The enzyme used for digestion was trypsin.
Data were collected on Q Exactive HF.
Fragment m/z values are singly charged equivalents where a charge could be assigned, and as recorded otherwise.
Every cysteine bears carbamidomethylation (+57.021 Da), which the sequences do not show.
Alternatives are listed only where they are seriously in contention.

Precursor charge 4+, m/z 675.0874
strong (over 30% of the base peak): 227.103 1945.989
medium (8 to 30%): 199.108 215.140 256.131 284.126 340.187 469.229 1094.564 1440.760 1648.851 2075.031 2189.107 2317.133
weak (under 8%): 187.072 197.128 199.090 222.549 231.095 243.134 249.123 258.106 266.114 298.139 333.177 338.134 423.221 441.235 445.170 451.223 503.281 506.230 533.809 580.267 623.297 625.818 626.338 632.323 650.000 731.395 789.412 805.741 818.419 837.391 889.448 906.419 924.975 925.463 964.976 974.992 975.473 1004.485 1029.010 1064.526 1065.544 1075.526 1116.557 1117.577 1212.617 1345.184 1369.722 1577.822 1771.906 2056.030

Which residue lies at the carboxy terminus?
The residue is arginine (R).

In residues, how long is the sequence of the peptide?
24 amino acid residues.

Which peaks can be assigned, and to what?
451.223 -> y3, 580.267 -> y4, 906.419 -> y7, 1116.557 -> y9, 1369.722 -> y11, 1440.760 -> y12, 1577.822 -> y13, 789.412 -> y13 2+, 1648.851 -> y14, 889.448 -> y15 2+, 924.975 -> y16 2+, 1945.989 -> y17, 2075.031 -> y18, 1094.564 -> y19 2+, 2317.133 -> y20, 284.126 -> b3, 623.297 -> b6, 964.976 -> y17-NH3 2+, 1029.010 -> y18-H2O 2+, 266.114 -> b3-H2O, 256.131 -> a3, 199.108 -> internal PT, 215.140 -> internal EI-CO, 227.103 -> internal PE, 243.134 -> internal EI, 258.106 -> internal QE, 298.139 -> internal EPA, 340.187 -> internal PEI, 469.229 -> internal EPEI

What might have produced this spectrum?
GPEPEIEPAEAHAPRPIPTQEFER
Estimated confidence: 99%

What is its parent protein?
Uncharacterized protein (BJF96_g4791, A0AA45ALK4), residues 611 to 634 (not unique: other genes encoding it, 1).

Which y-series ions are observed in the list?
y3, y4, y7, y9, y11, y12, y13, y14, y15, y16, y17, y18, y19 and y20.

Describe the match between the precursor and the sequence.
Calculated m/z: 675.0871; error: +0.4 ppm.